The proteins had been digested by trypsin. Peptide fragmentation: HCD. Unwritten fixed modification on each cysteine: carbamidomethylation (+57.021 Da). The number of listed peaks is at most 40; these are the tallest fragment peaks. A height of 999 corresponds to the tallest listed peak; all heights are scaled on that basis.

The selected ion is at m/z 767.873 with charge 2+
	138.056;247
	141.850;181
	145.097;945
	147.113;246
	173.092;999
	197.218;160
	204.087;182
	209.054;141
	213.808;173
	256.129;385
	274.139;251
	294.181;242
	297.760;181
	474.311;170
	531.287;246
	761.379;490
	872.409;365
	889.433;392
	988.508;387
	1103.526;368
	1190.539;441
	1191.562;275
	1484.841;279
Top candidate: TATASDVQTENGNVK
P(correct): 99%
Close rivals: nothing close
Formula: C61H103N19O27
Explained intensity: 66%
Bond coverage: 8 of 14
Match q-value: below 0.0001
Measured neutral mass: 1533.731 Da
Matched peaks:
	138.056;247 (n/a)
	141.850;181 (n/a)
	145.097;945 (a(2))
	147.113;246 (y(1))
	173.092;999 (b(2))
	197.218;160 (n/a)
	204.087;182 (n/a)
	209.054;141 (n/a)
	213.808;173 (n/a)
	256.129;385 (b(3)-H2O)
	274.139;251 (b(3))
	294.181;242 (n/a)
	297.760;181 (n/a)
	474.311;170 (n/a)
	531.287;246 (y(5))
	761.379;490 (y(7))
	872.409;365 (y(8)-NH3)
	889.433;392 (y(8))
	988.508;387 (y(9))
	1103.526;368 (y(10))
	1190.539;441 (n/a)
	1191.562;275 (n/a)
	1484.841;279 (n/a)